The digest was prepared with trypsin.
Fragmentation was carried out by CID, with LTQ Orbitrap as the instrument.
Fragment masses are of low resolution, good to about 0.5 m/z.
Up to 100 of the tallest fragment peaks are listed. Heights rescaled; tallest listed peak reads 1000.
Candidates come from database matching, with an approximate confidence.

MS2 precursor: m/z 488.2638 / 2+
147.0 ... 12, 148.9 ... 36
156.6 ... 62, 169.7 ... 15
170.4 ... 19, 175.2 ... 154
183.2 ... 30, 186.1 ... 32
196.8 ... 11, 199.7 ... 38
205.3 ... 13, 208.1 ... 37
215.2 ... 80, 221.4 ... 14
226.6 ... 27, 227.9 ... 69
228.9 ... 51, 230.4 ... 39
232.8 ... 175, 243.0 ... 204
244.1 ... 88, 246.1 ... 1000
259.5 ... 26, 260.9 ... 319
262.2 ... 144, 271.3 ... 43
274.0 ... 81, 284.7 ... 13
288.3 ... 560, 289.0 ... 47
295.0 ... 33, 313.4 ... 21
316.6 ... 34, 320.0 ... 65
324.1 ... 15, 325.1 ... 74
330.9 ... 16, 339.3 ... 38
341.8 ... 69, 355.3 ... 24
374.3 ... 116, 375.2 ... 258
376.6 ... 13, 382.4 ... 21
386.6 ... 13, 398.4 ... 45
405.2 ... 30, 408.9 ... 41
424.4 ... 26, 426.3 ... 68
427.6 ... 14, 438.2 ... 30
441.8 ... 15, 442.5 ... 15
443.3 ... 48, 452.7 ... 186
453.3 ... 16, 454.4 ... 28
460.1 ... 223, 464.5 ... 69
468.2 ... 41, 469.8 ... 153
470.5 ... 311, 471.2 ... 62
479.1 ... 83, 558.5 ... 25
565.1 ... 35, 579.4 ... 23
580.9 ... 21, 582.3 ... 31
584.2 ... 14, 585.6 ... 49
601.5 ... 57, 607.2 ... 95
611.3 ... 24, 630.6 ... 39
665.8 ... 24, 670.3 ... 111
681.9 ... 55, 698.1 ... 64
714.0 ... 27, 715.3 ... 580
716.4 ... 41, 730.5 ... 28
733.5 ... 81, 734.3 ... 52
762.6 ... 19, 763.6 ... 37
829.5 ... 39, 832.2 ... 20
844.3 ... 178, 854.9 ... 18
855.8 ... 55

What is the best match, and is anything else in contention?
{"MENILEVK": 0.85}

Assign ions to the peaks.
y(2) +VK: 246.1
y(6): 715.3
y(7) +E: 844.3
b(2) +ME: 260.9
b(2)-H2O: 243.0
a(2): 232.8
a(4): 460.1
y(3) or b(3): 375.2
p-H2O^2: 479.1
y(6) iso1: 716.4

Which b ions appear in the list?
b2.

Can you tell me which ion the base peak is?
You are looking at y(2) at m/z 246.1, which corresponds to the last 2 residues (VK), charge 1+.

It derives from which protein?
Oligopeptide transport system ATP-binding protein (C8U37_10837, A0A2T5IKZ8), residues 1 to 8.

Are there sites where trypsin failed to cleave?
None were missed.